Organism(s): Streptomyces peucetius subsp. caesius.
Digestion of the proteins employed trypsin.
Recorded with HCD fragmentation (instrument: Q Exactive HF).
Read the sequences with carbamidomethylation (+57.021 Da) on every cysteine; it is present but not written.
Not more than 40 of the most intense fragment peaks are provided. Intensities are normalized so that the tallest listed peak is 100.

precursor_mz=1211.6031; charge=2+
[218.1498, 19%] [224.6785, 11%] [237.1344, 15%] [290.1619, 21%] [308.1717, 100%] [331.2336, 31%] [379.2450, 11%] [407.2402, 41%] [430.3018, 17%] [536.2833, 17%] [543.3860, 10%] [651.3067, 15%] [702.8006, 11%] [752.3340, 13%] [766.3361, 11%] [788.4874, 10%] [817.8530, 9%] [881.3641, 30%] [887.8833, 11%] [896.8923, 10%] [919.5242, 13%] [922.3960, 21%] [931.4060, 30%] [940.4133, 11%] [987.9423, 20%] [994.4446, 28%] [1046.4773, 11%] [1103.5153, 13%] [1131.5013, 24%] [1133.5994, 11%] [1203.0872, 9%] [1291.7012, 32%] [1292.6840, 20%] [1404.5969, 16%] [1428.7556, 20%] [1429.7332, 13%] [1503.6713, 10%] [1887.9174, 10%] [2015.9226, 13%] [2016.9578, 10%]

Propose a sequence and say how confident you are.
AVHVEDDDLHGTDVMGTSLVLAK (confident)

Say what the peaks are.
ion	m/z
b3	308.1717
b4	407.2402
y13	1291.7012
y3	331.2336
b8	881.3641
b18-18^2	931.4060
b9	994.4446
b10	1131.5013
b3-18	290.1619
b19-18^2	987.9423
y14	1428.7556
y2	218.1498
b5	536.2833
y4	430.3018
b13	1404.5969
b6	651.3067
internal-VH	237.1344
a10	1103.5153
b14^2	752.3340
y9	919.5242
b20^2	1046.4773
b18^2	940.4133
b7	766.3361
b13^2	702.8006
b17-18^2	887.8833
a4	379.2450
b14	1503.6713
y8	788.4874
b17^2	896.8923
y5	543.3860
p-17^2	1203.0872
b15^2	817.8530

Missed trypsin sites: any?
There are none.

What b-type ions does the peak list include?
b3, b4, b5, b6, b7, b8, b9, b10, b13, b14, b15, b17, b18 and b20.

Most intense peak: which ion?
The signal at m/z 308.1717 is annotated b3: the first 3 residues (AVH), charge 1+.